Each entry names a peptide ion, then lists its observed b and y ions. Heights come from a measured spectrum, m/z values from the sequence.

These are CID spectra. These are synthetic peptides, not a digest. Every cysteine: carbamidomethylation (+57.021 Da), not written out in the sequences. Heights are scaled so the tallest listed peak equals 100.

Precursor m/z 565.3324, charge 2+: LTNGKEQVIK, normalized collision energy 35
215.139	7	b2
260.197	14	y2
322.174	51	b6^2
329.182	2	b3
359.265	6	y3
372.734	3	y6^2
386.203	7	b4
401.245	6	y7^2
435.738	7	b8^2
458.267	100	y8^2
487.324	15	y4
492.280	7	b9^2
508.790	81	y9^2
514.298	16	b5
616.366	28	y5
643.341	10	b6
744.461	13	y6
771.400	9	b7
801.483	32	y7
870.468	37	b8
915.526	42	y8
983.552	44	b9
1016.573	4	y9

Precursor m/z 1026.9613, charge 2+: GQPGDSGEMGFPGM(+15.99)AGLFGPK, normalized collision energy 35
301.187	1	y3
448.255	1	y4
455.188	1	b5
542.221	1	b6
561.340	1	y5
569.292	1	y11^2
599.242	1	b7
618.361	1	y6
663.323	1	y13^2
689.398	1	y7
728.285	1	b8
756.355	1	y15^2
799.871	1	y16^2
836.433	1	y8
857.384	1	y17^2
859.325	2	b9
893.455	1	y9
916.346	2	b10
934.421	100	y19^2
990.508	24	y10
998.451	1	y20^2
1063.415	9	b11
1137.576	3	y11
1160.468	1	b12
1194.598	6	y12
1217.489	1	b13
1325.638	4	y13
1364.525	1	b14
1435.562	1	b15
1454.681	1	y14
1492.583	1	b16
1511.702	1	y15
1598.734	2	y16
1605.667	1	b17
1713.761	1	y17
1752.736	1	b18
1770.783	1	y18
1809.757	1	b19
1867.835	1	y19
1906.810	1	b20

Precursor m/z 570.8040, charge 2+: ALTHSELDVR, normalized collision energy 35
175.119	3	y1
185.128	1	b2
274.187	86	y2
286.176	1	b3
316.174	1	y5^2
359.690	1	y6^2
376.701	1	b7^2
389.214	1	y3
423.235	5	b4
428.220	12	y7^2
434.214	1	b8^2
478.743	24	y8^2
483.748	1	b9^2
502.298	3	y4
510.267	3	b5
535.285	3	y9^2
631.341	5	y5
639.310	4	b6
718.373	19	y6
752.394	4	b7
855.432	7	y7
867.421	100	b8
956.480	5	y8
966.489	2	b9
1069.564	1	y9

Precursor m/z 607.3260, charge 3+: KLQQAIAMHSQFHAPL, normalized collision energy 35
219.129	1	y4^2
229.155	21	y2
242.186	1	b2
285.174	1	b5^2
300.192	3	y3
370.245	1	b3
377.235	2	b7^2
400.208	1	y7^2
437.251	1	y4
442.755	1	b8^2
468.738	1	y8^2
498.303	2	b4
511.284	3	b9^2
534.258	1	y9^2
554.800	3	b10^2
569.777	4	y10^2
584.319	4	y5
618.830	1	b11^2
626.319	1	y11^2
661.837	1	y12^2
682.425	1	b6
692.364	4	b12^2
712.378	3	y6
725.867	1	y13^2
753.462	5	b7
760.893	20	b13^2
789.896	4	y14^2
796.412	100	b14^2
799.410	4	y7
844.938	2	b15^2
846.438	77	y15^2
884.502	3	b8
936.469	1	y8
1021.561	1	b9
1067.509	1	y9
1108.593	1	b10
1138.546	1	y10
1236.652	1	b11
1251.630	1	y11
1322.667	1	y12
1383.720	1	b12
1450.726	1	y13

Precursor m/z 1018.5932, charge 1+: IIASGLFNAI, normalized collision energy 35
298.213	1	b3
317.182	1	y3
385.245	1	b4
442.266	4	b5
464.250	2	y4
555.350	11	b6
577.334	1	y5
634.356	3	y6
702.419	17	b7
721.388	19	y7
792.425	23	y8
816.461	24	b8
887.499	100	b9
905.509	2	y9

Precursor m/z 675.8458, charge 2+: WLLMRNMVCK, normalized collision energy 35
300.171	13	b2
307.143	34	y2
326.151	3	y5^2
350.702	1	b5^2
404.202	5	y6^2
406.212	11	y3
413.255	9	b3
473.243	10	b7^2
522.778	8	b8^2
526.264	35	y8^2
537.252	16	y4
544.295	10	b4
582.806	24	y9^2
602.793	14	b9^2
651.295	14	y5
700.396	6	b5
807.396	11	y6
814.439	16	b6
938.437	19	y7
945.480	16	b7
1044.548	100	b8
1051.521	31	y8
1164.605	4	y9
1204.579	31	b9

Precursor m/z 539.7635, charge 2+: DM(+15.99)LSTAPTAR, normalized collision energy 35
175.119	1	y1
246.156	13	y2
258.150	1	y5^2
263.070	59	b2
347.204	1	y3
352.190	1	y7^2
376.154	55	b3
408.732	1	y8^2
444.257	98	y4
463.186	37	b4
482.250	5	y9^2
515.294	44	y5
564.233	7	b5
616.341	61	y6
635.271	40	b6
703.373	100	y7
732.323	1	b7
816.457	83	y8
833.371	1	b8
904.408	2	b9

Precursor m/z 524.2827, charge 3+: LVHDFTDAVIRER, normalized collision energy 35
175.119	2	y1
213.160	4	b2
233.126	1	b4^2
287.177	1	y4^2
304.162	1	y2
350.219	8	b3
357.184	1	b6^2
372.230	35	y6^2
414.698	1	b7^2
429.743	1	y7^2
450.217	2	b8^2
460.263	1	y3
465.246	3	b4
480.267	5	y8^2
499.751	1	b9^2
553.801	17	y9^2
556.293	1	b10^2
573.347	1	y4
611.315	50	y10^2
634.343	1	b11^2
672.415	2	y5
679.844	100	y11^2
698.865	8	b12^2
713.362	1	b6
729.378	2	y12^2
743.452	1	y6
828.389	6	b7
858.479	1	y7
899.426	1	b8
959.527	1	y8
998.494	1	b9
1106.595	1	y9

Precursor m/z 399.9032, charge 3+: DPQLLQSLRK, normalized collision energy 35
147.113	3	y1
152.111	1	y2^2
213.087	11	b2
252.169	5	y4^2
303.214	1	y2
316.198	14	y5^2
341.146	6	b3
372.740	37	y6^2
416.298	1	y3
429.282	44	y7^2
454.230	9	b4
493.311	100	y8^2
503.330	9	y4
526.298	3	b9^2
541.838	18	y9^2
567.314	4	b5
631.389	3	y5
695.372	1	b6
744.473	1	y6
782.404	1	b7
857.557	1	y7
895.488	1	b8

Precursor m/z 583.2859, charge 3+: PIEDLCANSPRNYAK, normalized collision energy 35
211.144	3	b2
218.150	1	y2
248.132	1	y4^2
326.182	1	y5^2
340.187	2	b3
374.709	1	y6^2
381.213	1	y3
418.225	1	y7^2
455.214	3	b4
475.246	1	y8^2
495.256	1	y4
510.765	2	y9^2
568.298	2	b5
590.780	2	y10^2
627.301	1	b11^2
647.322	9	y11^2
651.357	1	y5
684.322	1	b12^2
704.836	10	y12^2
728.328	1	b6
748.410	2	y6
765.854	1	b13^2
769.357	100	y13^2
799.365	1	b7
801.372	2	b14^2
825.899	18	y14^2
835.442	1	y7
913.408	1	b8
949.485	1	y8
1000.440	1	b9
1020.522	1	y9
1180.553	1	y10
1253.594	1	b11
1293.637	1	y11
1367.637	1	b12
1408.664	1	y12

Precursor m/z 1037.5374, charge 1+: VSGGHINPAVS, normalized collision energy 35
373.208	1	y4
438.210	3	b5
487.251	1	y5
551.294	15	b6
600.335	1	y6
665.337	38	b7
737.394	2	y7
762.389	3	b8
794.416	1	y8
833.426	17	b9
851.437	5	y9
932.495	100	b10
938.469	1	y10

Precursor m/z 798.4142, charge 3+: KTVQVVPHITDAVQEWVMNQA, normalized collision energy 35
229.142	1	b4^2
230.150	1	b2
328.211	1	b6^2
329.218	1	b3
332.156	5	y3
445.266	2	b8^2
457.277	2	b4
463.197	9	y4
501.808	3	b9^2
552.332	3	b10^2
556.345	3	b5
562.265	9	y5
609.846	3	b11^2
645.364	12	b12^2
655.414	11	b6
694.898	23	b13^2
748.345	12	y6
752.466	1	b7
758.928	22	b14^2
821.388	1	y14^2
823.449	36	b15^2
877.387	4	y7
889.525	2	b8
916.489	60	b16^2
919.449	2	y16^2
966.023	100	b17^2
968.983	2	y17^2
1002.609	1	b9
1005.446	4	y8
1033.012	39	y18^2
1082.546	1	y19^2
1103.657	1	b10
1104.514	2	y9
1152.594	2	b20^2
1175.551	1	y10
1218.684	1	b11
1289.721	1	b12
1290.578	1	y11
1388.790	1	b13
1391.626	1	y12
1504.710	1	y13
1516.848	1	b14